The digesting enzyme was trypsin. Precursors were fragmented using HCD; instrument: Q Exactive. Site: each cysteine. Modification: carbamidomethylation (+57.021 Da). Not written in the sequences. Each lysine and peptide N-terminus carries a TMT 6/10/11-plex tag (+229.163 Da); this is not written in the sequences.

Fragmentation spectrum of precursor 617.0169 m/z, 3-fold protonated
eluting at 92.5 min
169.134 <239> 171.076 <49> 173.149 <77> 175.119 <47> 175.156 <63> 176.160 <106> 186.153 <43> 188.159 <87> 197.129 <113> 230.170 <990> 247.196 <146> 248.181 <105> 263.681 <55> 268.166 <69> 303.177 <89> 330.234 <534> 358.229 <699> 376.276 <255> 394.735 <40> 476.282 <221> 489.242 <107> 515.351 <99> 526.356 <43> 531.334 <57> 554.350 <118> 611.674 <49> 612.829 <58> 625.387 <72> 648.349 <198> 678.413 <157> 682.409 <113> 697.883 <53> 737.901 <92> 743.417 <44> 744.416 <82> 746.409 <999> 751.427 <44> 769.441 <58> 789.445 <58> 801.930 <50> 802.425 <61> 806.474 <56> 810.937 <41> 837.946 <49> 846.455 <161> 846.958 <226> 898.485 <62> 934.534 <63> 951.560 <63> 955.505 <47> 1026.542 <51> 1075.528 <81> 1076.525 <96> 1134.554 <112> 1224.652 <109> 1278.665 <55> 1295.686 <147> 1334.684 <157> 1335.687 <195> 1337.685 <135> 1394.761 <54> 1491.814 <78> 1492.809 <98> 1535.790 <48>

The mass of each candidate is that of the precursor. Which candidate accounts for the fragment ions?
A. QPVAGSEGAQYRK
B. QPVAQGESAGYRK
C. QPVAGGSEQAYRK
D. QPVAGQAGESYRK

Answer: A

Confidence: 99%
Assigned peaks:
int PV-CO	169.13
int PV	197.13
whole tag	230.17
int PVA	268.17
a1	330.23
b1	358.23
y1	376.28
y6++	476.28
y2-NH3	515.35
a3	526.36
b3	554.35
y9++	612.83
b4	625.39
y10++	648.35
y3-NH3	678.41
b5	682.41
y11++	697.88
y12-NH3++	737.90
y12++	746.41
b6-H2O	751.43
b6	769.44
y4-NH3	806.47
b7	898.49
y6-NH3	934.53
y6	951.56
b8	955.51
b9	1026.54
y9	1224.65
y10-NH3	1278.67
y10	1295.69
y11	1394.76
y12	1491.81
y12 13C	1492.81